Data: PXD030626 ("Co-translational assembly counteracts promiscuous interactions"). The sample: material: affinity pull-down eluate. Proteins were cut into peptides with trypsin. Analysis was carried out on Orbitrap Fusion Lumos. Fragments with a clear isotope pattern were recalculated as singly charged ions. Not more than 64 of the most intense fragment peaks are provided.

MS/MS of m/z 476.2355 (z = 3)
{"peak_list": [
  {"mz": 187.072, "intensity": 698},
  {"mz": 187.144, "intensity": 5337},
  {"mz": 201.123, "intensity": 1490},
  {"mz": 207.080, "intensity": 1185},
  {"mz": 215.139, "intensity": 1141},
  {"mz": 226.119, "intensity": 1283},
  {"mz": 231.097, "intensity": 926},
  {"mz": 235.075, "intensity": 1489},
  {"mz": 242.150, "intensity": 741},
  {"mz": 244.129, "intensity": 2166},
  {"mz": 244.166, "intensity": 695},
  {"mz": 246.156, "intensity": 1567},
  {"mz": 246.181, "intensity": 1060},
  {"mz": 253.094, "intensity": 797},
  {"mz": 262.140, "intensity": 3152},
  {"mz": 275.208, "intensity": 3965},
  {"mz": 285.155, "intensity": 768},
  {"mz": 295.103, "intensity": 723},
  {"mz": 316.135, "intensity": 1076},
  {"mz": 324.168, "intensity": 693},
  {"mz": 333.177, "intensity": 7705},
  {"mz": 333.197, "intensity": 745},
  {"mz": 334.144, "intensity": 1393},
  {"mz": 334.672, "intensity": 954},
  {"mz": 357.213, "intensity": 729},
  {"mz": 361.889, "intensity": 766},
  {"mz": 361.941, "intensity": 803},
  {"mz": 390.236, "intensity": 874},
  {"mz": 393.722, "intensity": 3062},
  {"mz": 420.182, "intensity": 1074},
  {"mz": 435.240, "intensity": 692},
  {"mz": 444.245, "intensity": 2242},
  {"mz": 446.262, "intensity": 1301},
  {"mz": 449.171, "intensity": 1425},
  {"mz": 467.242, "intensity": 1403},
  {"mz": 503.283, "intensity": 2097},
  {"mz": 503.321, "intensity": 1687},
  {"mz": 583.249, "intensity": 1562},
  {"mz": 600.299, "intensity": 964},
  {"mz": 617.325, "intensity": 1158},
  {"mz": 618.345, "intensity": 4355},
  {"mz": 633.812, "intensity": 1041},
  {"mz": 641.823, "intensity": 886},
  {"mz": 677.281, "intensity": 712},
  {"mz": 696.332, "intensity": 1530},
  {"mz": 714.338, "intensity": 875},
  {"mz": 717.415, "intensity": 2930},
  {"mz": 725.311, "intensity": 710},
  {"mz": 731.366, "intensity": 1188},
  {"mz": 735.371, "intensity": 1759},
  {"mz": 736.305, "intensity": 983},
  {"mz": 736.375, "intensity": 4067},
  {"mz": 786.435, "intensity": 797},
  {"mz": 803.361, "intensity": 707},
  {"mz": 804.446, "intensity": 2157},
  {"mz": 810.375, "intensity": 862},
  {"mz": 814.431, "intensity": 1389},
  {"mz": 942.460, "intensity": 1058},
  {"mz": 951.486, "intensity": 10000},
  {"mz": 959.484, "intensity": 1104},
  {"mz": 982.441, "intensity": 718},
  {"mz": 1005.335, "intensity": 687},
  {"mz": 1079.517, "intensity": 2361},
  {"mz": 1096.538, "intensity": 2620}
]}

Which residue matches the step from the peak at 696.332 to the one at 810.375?
Taking the difference yields 114.043, in agreement with asparagine (N), residue mass 114.043.

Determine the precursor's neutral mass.
Neutral mass = 3 × (m/z − 1.00728) = 1425.685 Da.

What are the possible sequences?
GSSVHDINNGIADK 99%

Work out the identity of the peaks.
333.177: y3 | 262.140: y2 | 1096.538: y10 | 1079.517: y10-NH3 | 244.129: y2-H2O | 503.283: y5 | 583.249: b6 | 696.332: b7 | 446.262: y4 | 731.366: y7 | 617.325: y6 | 959.484: y9 | 942.460: y9-NH3 | 600.299: y6-NH3 | 641.823: y12²⁺ | 714.338: y7-NH3 | 810.375: b8 | 285.155: NGI internal | 242.150: GIA internal | 324.168: SVH internal

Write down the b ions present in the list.
b6, b7 and b8.

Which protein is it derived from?
Adenylate cyclase (CYR1, P08678), residues 239 to 252.